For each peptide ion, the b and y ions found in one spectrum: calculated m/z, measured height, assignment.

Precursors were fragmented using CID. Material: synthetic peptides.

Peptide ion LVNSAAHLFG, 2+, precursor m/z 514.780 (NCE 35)
	213.160 -> I=17 [b2]
	223.108 -> I=6 [y2]
	327.203 -> I=5 [b3]
	336.192 -> I=1 [y3]
	351.682 -> I=7 [y7 2+]
	403.730 -> I=3 [b8 2+]
	408.704 -> I=5 [y8 2+]
	414.235 -> I=4 [b4]
	458.238 -> I=3 [y9 2+]
	473.251 -> I=6 [y4]
	477.264 -> I=100 [b9 2+]
	485.272 -> I=8 [b5]
	544.288 -> I=17 [y5]
	556.309 -> I=2 [b6]
	615.325 -> I=6 [y6]
	693.368 -> I=3 [b7]
	702.357 -> I=11 [y7]
	806.452 -> I=9 [b8]
	816.400 -> I=55 [y8]
	915.468 -> I=2 [y9]

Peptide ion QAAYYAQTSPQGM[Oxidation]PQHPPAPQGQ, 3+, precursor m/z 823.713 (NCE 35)
	429.209 -> I=29 [y4]
	434.203 -> I=2 [b4]
	500.246 -> I=2 [y5]
	528.765 -> I=24 [y10 2+]
	597.299 -> I=5 [y6]
	602.282 -> I=4 [y11 2+]
	630.793 -> I=10 [y12 2+]
	668.304 -> I=6 [b6]
	694.352 -> I=15 [y7]
	743.349 -> I=70 [y14 2+]
	786.865 -> I=32 [y15 2+]
	796.362 -> I=12 [b7]
	831.411 -> I=6 [y8]
	837.389 -> I=7 [y16 2+]
	888.394 -> I=9 [b16 2+]
	897.410 -> I=10 [b8]
	901.418 -> I=10 [y17 2+]
	936.937 -> I=13 [y18 2+]
	984.442 -> I=18 [b9]
	985.447 -> I=9 [b18 2+]
	1018.468 -> I=7 [y19 2+]
	1020.965 -> I=100 [b19 2+]
	1056.522 -> I=37 [y10]
	1069.492 -> I=2 [b20 2+]
	1100.000 -> I=4 [y20 2+]
	1133.521 -> I=34 [b21 2+]
	1135.518 -> I=2 [y21 2+]
	1162.032 -> I=10 [b22 2+]
	1209.553 -> I=7 [b11]
	1260.579 -> I=2 [y12]
	1266.575 -> I=2 [b12]
	1413.610 -> I=14 [b13]

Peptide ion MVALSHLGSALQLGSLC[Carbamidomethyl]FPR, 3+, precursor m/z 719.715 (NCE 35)
	231.116 -> I=3 [b2]
	272.172 -> I=12 [y2]
	390.197 -> I=2 [y6 2+]
	415.237 -> I=2 [b4]
	419.240 -> I=24 [y3]
	475.250 -> I=12 [y8 2+]
	484.255 -> I=7 [b10 2+]
	502.269 -> I=5 [b5]
	539.279 -> I=15 [y9 2+]
	540.797 -> I=13 [b11 2+]
	579.271 -> I=57 [y4]
	595.821 -> I=9 [y10 2+]
	604.826 -> I=90 [b12 2+]
	639.328 -> I=2 [b6]
	661.368 -> I=100 [b13 2+]
	674.856 -> I=25 [y12 2+]
	689.879 -> I=36 [b14 2+]
	692.355 -> I=47 [y5]
	703.366 -> I=20 [y13 2+]
	733.395 -> I=9 [b15 2+]
	752.412 -> I=2 [b7]
	759.909 -> I=9 [y14 2+]
	779.387 -> I=28 [y6]
	789.937 -> I=10 [b16 2+]
	809.434 -> I=4 [b8]
	828.438 -> I=3 [y15 2+]
	836.408 -> I=75 [y7]
	869.953 -> I=41 [b17 2+]
	871.954 -> I=4 [y16 2+]
	896.466 -> I=4 [b9]
	943.487 -> I=44 [b18 2+]
	949.492 -> I=17 [y8]
	964.015 -> I=17 [y18 2+]
	967.503 -> I=9 [b10]
	992.013 -> I=6 [b19 2+]
	1013.549 -> I=5 [y19 2+]
	1077.551 -> I=7 [y9]
	1080.587 -> I=11 [b11]
	1208.646 -> I=6 [b12]
	1321.730 -> I=2 [b13]

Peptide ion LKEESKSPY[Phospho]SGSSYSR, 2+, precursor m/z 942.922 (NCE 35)
	371.229 -> I=7 [b3]
	425.214 -> I=2 [y3]
	500.271 -> I=6 [b4]
	512.246 -> I=5 [y4]
	542.211 -> I=1 [y9 2+]
	587.304 -> I=12 [b5]
	599.278 -> I=3 [y5]
	615.276 -> I=2 [b10 2+]
	649.774 -> I=2 [y11 2+]
	656.300 -> I=4 [y6]
	687.303 -> I=1 [b12 2+]
	693.290 -> I=1 [y12 2+]
	715.398 -> I=60 [b6]
	730.819 -> I=4 [b13 2+]
	743.332 -> I=5 [y7]
	802.430 -> I=16 [b7]
	812.351 -> I=2 [b14 2+]
	822.333 -> I=6 [y14 2+]
	855.867 -> I=1 [b15 2+]
	886.380 -> I=8 [y15 2+]
	899.483 -> I=3 [b8]
	986.362 -> I=4 [y8]
	1083.414 -> I=100 [y9]
	1142.513 -> I=2 [b9]
	1170.446 -> I=87 [y10]
	1229.545 -> I=3 [b10]
	1286.566 -> I=2 [b11]
	1298.541 -> I=7 [y11]
	1373.599 -> I=1 [b12]
	1385.573 -> I=15 [y12]
	1460.630 -> I=2 [b13]
	1514.616 -> I=2 [y13]
	1623.694 -> I=2 [b14]
	1643.658 -> I=2 [y14]
	1710.726 -> I=1 [b15]

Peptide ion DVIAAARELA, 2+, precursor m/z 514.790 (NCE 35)
	203.139 -> I=2 [y2]
	215.103 -> I=6 [b2]
	328.187 -> I=9 [b3]
	332.182 -> I=1 [y3]
	349.203 -> I=1 [b7 2+]
	399.224 -> I=10 [b4]
	407.743 -> I=13 [y8 2+]
	413.725 -> I=12 [b8 2+]
	457.277 -> I=15 [y9 2+]
	470.261 -> I=100 [b5]
	488.283 -> I=7 [y4]
	541.298 -> I=5 [b6]
	559.320 -> I=13 [y5]
	630.357 -> I=14 [y6]
	697.399 -> I=5 [b7]
	701.394 -> I=17 [y7]
	814.478 -> I=8 [y8]
	826.442 -> I=46 [b8]
	939.526 -> I=3 [b9]

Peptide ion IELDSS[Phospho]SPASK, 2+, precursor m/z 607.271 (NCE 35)
	234.145 -> I=3 [y2]
	243.134 -> I=62 [b2]
	305.182 -> I=1 [y3]
	328.636 -> I=1 [y6 2+]
	356.218 -> I=14 [b3]
	402.235 -> I=22 [y4]
	471.245 -> I=25 [b4]
	486.208 -> I=27 [y9 2+]
	489.267 -> I=12 [y5]
	550.729 -> I=10 [y10 2+]
	558.277 -> I=42 [b5]
	656.265 -> I=10 [y6]
	725.275 -> I=1 [b6]
	743.297 -> I=17 [y7]
	812.307 -> I=1 [b7]
	858.324 -> I=41 [y8]
	971.408 -> I=100 [y9]
	980.397 -> I=2 [b9]
	1067.429 -> I=2 [b10]
	1100.451 -> I=3 [y10]

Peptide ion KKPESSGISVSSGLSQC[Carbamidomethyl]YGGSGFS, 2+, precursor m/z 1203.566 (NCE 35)
	483.293 -> I=4 [b4]
	511.215 -> I=3 [y6]
	570.325 -> I=4 [b5]
	594.317 -> I=1 [b12 2+]
	622.828 -> I=2 [b13 2+]
	657.357 -> I=5 [b6]
	674.278 -> I=10 [y7]
	679.370 -> I=1 [b14 2+]
	714.378 -> I=3 [b7]
	722.886 -> I=1 [b15 2+]
	786.915 -> I=2 [b16 2+]
	827.462 -> I=27 [b8]
	834.309 -> I=15 [y8]
	866.930 -> I=2 [b17 2+]
	914.494 -> I=17 [b9]
	948.462 -> I=11 [b18 2+]
	962.367 -> I=13 [y9]
	976.973 -> I=5 [b19 2+]
	1005.483 -> I=12 [b20 2+]
	1013.563 -> I=54 [b10]
	1049.399 -> I=34 [y10]
	1077.510 -> I=13 [b22 2+]
	1100.595 -> I=25 [b11]
	1139.518 -> I=26 [y23 2+]
	1151.044 -> I=100 [b23 2+]
	1162.483 -> I=5 [y11]
	1187.627 -> I=13 [b12]
	1219.505 -> I=4 [y12]
	1244.648 -> I=5 [b13]
	1306.537 -> I=11 [y13]
	1357.732 -> I=43 [b14]
	1393.569 -> I=35 [y14]
	1444.764 -> I=16 [b15]
	1492.637 -> I=4 [y15]
	1572.823 -> I=18 [b16]
	1579.669 -> I=15 [y16]
	1732.853 -> I=9 [b17]
	1749.775 -> I=4 [y18]
	1836.807 -> I=4 [y19]
	1895.917 -> I=13 [b18]
	1923.839 -> I=5 [y20]
	1952.938 -> I=3 [b19]

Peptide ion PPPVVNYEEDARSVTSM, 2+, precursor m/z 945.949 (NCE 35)
	338.138 -> I=1 [y3]
	391.234 -> I=6 [b4]
	490.302 -> I=9 [b5]
	604.345 -> I=3 [b6]
	680.340 -> I=9 [y6]
	684.333 -> I=5 [b12 2+]
	727.849 -> I=4 [b13 2+]
	750.835 -> I=3 [y13 2+]
	751.377 -> I=99 [y7]
	767.409 -> I=3 [b7]
	777.383 -> I=5 [b14 2+]
	800.370 -> I=1 [y14 2+]
	827.907 -> I=11 [b15 2+]
	848.896 -> I=29 [y15 2+]
	866.404 -> I=11 [y8]
	871.423 -> I=7 [b16 2+]
	896.451 -> I=7 [b8]
	897.422 -> I=100 [y16 2+]
	995.446 -> I=13 [y9]
	1025.494 -> I=5 [b9]
	1124.489 -> I=19 [y10]
	1140.521 -> I=56 [b10]
	1211.558 -> I=1 [b11]
	1287.552 -> I=16 [y11]
	1367.659 -> I=2 [b12]
	1401.595 -> I=26 [y12]
	1500.663 -> I=17 [y13]
	1553.759 -> I=1 [b14]
	1599.732 -> I=3 [y14]
	1696.785 -> I=23 [y15]
	1793.837 -> I=2 [y16]

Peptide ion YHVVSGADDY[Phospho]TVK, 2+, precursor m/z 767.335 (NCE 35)
	301.130 -> I=73 [b2]
	347.229 -> I=2 [y3]
	357.682 -> I=2 [b7 2+]
	400.198 -> I=83 [b3]
	499.266 -> I=24 [b4]
	567.739 -> I=9 [y10 2+]
	586.298 -> I=20 [b5]
	590.259 -> I=11 [y4]
	617.274 -> I=2 [y11 2+]
	643.320 -> I=12 [b6]
	644.748 -> I=4 [b11 2+]
	685.803 -> I=25 [y12 2+]
	694.282 -> I=4 [b12 2+]
	705.286 -> I=14 [y5]
	714.357 -> I=15 [b7]
	820.312 -> I=11 [y6]
	829.384 -> I=8 [b8]
	891.350 -> I=15 [y7]
	944.411 -> I=10 [b9]
	948.371 -> I=49 [y8]
	1035.403 -> I=100 [y9]
	1134.471 -> I=96 [y10]
	1187.441 -> I=5 [b10]
	1233.540 -> I=82 [y11]
	1288.488 -> I=3 [b11]
	1370.599 -> I=1 [y12]
	1387.557 -> I=7 [b12]

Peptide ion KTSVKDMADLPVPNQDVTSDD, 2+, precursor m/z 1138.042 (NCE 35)
	437.151 -> I=1 [y4]
	536.220 -> I=2 [y5]
	544.345 -> I=3 [b5]
	651.247 -> I=2 [y6]
	659.372 -> I=3 [b6]
	779.305 -> I=2 [y7]
	790.413 -> I=3 [b7]
	812.922 -> I=2 [b15 2+]
	861.450 -> I=8 [b8]
	870.435 -> I=7 [b16 2+]
	893.348 -> I=1 [y8]
	919.969 -> I=8 [b17 2+]
	970.493 -> I=7 [b18 2+]
	976.477 -> I=45 [b9]
	990.401 -> I=100 [y9]
	1014.009 -> I=4 [b19 2+]
	1023.470 -> I=3 [y19 2+]
	1071.523 -> I=37 [b20 2+]
	1073.994 -> I=9 [y20 2+]
	1089.469 -> I=57 [y10]
	1186.614 -> I=39 [b11]
	1285.682 -> I=83 [b12]
	1299.606 -> I=34 [y12]
	1414.633 -> I=3 [y13]
	1485.670 -> I=2 [y14]
	1496.778 -> I=1 [b14]
	1616.711 -> I=4 [y15]
	1624.836 -> I=2 [b15]
	1739.863 -> I=2 [b16]